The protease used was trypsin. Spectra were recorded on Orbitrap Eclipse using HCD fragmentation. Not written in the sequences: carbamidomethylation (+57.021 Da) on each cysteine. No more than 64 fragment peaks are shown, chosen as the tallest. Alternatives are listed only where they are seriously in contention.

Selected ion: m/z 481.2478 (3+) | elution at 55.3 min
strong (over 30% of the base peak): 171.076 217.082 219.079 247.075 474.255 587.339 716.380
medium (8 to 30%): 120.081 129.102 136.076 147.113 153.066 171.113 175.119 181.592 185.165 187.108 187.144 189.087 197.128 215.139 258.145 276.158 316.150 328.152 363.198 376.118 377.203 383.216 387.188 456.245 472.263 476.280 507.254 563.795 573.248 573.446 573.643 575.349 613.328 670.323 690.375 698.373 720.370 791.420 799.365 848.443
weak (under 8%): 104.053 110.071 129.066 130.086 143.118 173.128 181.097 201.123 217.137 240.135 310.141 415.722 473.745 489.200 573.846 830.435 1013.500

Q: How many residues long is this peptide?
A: The peptide has 13 residues.

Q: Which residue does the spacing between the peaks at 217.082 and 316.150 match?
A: The step is 99.068; valine (V) has residue mass 99.068 and matches it.

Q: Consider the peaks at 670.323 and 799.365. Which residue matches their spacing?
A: The step is 129.042; glutamate (E) has residue mass 129.043 and matches it.

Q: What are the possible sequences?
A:
1. TDVITIETADHAR | near certain

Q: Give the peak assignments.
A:
110.071 → imm H
175.119 → y1
189.087 → a2
217.082 → b2
316.150 → b3
383.216 → y3
507.254 → y9^2+
563.795 → y10^2+
613.328 → y11^2+
670.323 → y6
799.365 → y7
1013.500 → y9